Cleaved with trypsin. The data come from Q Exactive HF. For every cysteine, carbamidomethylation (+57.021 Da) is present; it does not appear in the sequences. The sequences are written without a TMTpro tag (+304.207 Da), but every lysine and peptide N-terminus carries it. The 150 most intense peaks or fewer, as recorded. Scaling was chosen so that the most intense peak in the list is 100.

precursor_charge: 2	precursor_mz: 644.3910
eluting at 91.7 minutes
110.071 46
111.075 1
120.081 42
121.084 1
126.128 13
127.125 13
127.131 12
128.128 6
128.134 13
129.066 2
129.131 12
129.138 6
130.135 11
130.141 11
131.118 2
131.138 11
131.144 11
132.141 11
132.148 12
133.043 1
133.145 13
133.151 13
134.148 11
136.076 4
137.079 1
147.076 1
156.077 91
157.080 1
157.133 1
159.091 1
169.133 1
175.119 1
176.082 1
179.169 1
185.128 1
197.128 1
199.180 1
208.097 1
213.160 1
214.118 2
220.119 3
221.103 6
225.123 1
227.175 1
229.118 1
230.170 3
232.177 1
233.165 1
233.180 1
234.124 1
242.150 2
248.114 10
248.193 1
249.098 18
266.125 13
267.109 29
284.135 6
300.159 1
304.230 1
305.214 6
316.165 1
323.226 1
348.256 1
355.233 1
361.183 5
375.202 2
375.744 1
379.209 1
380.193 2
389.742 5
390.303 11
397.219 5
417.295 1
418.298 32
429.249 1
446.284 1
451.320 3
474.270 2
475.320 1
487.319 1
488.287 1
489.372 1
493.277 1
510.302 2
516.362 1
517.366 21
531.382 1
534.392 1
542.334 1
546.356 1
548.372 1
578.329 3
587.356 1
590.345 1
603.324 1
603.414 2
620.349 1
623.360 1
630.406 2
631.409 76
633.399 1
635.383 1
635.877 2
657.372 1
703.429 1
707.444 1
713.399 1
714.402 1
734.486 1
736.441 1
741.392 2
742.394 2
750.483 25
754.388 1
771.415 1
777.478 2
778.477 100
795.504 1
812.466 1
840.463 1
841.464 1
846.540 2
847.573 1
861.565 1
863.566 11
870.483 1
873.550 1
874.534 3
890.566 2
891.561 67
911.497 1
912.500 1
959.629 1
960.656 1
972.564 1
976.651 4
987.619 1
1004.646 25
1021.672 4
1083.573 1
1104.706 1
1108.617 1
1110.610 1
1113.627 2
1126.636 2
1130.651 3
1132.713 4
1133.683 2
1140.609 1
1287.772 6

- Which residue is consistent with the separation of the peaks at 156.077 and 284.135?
  The step is 128.058; glutamine (Q) has residue mass 128.059 and matches it.

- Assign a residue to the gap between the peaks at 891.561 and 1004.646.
  The step is 113.085; leucine or isoleucine (L/I) has residue mass 113.084 and matches it.

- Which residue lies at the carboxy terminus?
  Histidine [H].

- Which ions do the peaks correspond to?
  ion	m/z
y1	156.08
y2	284.14
y3	397.22
y4	510.30
y5	657.37
y6	771.42
y7	870.48
b1	418.30
b2	517.37
b3	631.41
b4	778.48
b5	891.56
b6	1004.65
b7	1132.71
y2-H2O	266.13
y2-NH3	267.11
y3-H2O	379.21
y3-NH3	380.19
y4-NH3	493.28
y6-NH3	754.39
b5-H2O	873.55
b5-NH3	874.53
b6-NH3	987.62
a1	390.30
a2	489.37
a3	603.41
a4	750.48
a5	863.57
a6	976.65
a7	1104.71
precursor-H2O++	635.38
precursor-NH3++	635.88
precursor	1287.77
int LL-CO	199.18
int VN	214.12
int LL	227.18
int LQ	242.15
int LLQ	355.23
int NFL	375.20
int VNFL	474.27
int NFLL	488.29
H immonium	110.07
F immonium	120.08
intact tag	305.21
reporter ion	126.13
reporter ion	127.13
reporter ion	127.13
reporter ion	128.13
reporter ion	128.13
reporter ion	129.13
reporter ion	129.14
reporter ion	130.14
reporter ion	130.14
reporter ion	131.14
reporter ion	131.14
reporter ion	132.14
reporter ion	132.15
reporter ion	133.15
reporter ion	133.15
reporter ion	134.15
H immonium isotope	111.08
F immonium isotope	121.08
y1 isotope	157.08

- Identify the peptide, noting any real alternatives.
  IVNFLLQH - very strong, 99%

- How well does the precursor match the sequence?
  The theoretical value, m/z 644.3909, yields a relative error of +0.2 ppm.

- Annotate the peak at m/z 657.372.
  m/z 657.372, ion y5, the last 5 residues (FLLQH), charge 1+.

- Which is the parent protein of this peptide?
  Ankyrin-3 (Ank3, O70511), residues 753 to 760; number of other genes with the same peptide: 1.

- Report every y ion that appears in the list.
  y1, y2, y3, y4, y5, y6 and y7.